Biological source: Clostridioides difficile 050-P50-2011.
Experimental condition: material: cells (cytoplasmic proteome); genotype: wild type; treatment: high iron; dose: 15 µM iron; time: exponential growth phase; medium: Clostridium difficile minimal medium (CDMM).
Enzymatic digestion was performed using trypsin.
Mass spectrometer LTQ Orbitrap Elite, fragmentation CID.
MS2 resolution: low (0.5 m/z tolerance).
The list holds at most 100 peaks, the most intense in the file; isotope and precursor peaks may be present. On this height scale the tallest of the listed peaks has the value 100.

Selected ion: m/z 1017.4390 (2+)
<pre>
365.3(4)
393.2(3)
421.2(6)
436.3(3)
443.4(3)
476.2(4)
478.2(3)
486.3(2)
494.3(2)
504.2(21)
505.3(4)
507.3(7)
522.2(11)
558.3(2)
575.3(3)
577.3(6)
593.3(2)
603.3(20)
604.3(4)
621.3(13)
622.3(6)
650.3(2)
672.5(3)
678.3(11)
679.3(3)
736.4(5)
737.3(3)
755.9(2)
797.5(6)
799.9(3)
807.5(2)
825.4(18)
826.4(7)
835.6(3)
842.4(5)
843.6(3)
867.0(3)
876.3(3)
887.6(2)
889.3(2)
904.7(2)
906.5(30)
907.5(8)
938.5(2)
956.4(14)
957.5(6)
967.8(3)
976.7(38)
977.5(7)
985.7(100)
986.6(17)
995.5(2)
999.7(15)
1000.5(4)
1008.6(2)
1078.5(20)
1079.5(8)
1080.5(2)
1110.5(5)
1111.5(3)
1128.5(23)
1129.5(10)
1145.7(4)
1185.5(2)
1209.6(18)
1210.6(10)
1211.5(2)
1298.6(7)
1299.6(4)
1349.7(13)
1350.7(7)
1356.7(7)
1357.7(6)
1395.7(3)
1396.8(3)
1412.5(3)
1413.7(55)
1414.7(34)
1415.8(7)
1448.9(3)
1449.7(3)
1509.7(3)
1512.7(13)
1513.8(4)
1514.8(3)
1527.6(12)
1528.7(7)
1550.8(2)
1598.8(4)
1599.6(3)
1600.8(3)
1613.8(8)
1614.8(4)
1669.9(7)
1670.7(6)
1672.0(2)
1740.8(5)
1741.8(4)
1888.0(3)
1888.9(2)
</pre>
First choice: EN(-nh3)GHTVGFMGDGINDAAAM(ox)K (favoured)
Measured neutral mass: 2032.863 Da
Explained peaks: 365.3 (y3); 436.3 (y4); 507.3 (y5); 736.4 (y7); 906.5 (y9); 1078.5 (y11); 1209.6 (y12); 1356.7 (y13); 1413.7 (y14); 1512.7 (y15); 1613.8 (y16); 421.2 (b4); 522.2 (b5); 621.3 (b6); 678.3 (b7); 825.4 (b8); 956.4 (b9); 1128.5 (b11); 1185.5 (b12); 1298.6 (b13); 1412.5 (b14); 1527.6 (b15); 1598.8 (b16); 1740.8 (b18); 504.2 (b5-H2O); 603.3 (b6-H2O); 807.5 (b8-H2O); 938.5 (b9-H2O); 995.5 (b10-H2O); 1110.5 (b11-H2O); 1509.7 (b15-H2O); 393.2 (a4); 494.3 (a5); 593.3 (a6); 797.5 (a8); 679.3 (b7 iso1); 826.4 (b8 iso1); 907.5 (y9 iso1); 957.5 (b9 iso1); 1079.5 (y11 iso1); 1129.5 (b11 iso1); 1210.6 (y12 iso1); 1299.6 (b13 iso1); 1357.7 (y13 iso1); 1414.7 (y14 iso1); 1513.8 (y15 iso1); 1528.7 (b15 iso1); 1614.8 (y16 iso1); 1741.8 (b18 iso1)